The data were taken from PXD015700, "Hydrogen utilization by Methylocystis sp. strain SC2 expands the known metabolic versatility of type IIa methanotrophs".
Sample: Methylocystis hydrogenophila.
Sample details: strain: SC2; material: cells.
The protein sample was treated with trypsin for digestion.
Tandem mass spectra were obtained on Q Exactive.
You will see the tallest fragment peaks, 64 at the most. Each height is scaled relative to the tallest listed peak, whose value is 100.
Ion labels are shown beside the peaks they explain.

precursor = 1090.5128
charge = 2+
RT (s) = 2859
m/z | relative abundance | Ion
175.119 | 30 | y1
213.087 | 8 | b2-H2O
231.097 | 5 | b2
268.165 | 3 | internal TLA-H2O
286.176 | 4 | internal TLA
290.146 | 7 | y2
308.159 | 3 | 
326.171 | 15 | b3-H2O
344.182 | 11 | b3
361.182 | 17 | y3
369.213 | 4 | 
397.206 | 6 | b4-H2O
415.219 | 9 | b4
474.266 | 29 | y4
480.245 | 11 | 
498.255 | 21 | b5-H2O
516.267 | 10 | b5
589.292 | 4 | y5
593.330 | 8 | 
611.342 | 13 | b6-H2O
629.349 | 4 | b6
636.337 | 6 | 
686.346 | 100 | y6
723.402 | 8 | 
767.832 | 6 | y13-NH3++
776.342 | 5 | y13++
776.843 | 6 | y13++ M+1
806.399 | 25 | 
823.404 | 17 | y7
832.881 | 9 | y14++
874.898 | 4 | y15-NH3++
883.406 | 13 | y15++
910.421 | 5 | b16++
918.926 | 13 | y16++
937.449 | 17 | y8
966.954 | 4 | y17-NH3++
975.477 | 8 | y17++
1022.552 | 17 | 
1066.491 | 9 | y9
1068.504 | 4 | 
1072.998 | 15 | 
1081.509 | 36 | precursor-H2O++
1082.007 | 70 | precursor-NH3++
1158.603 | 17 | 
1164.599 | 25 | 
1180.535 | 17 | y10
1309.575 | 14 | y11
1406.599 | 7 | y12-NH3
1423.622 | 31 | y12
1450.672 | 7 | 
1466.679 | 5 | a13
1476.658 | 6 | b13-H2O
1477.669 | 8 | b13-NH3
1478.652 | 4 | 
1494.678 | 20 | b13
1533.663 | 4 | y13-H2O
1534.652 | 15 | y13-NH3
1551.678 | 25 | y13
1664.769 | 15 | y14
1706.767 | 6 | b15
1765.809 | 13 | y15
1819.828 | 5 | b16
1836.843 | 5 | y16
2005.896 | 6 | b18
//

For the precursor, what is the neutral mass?
With 1.00728 as the proton mass, (m/z − 1.00728) × 2 = 2179.011 Da.

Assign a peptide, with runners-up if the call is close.
#1 ETLATLQNENENHPDLADR (99%)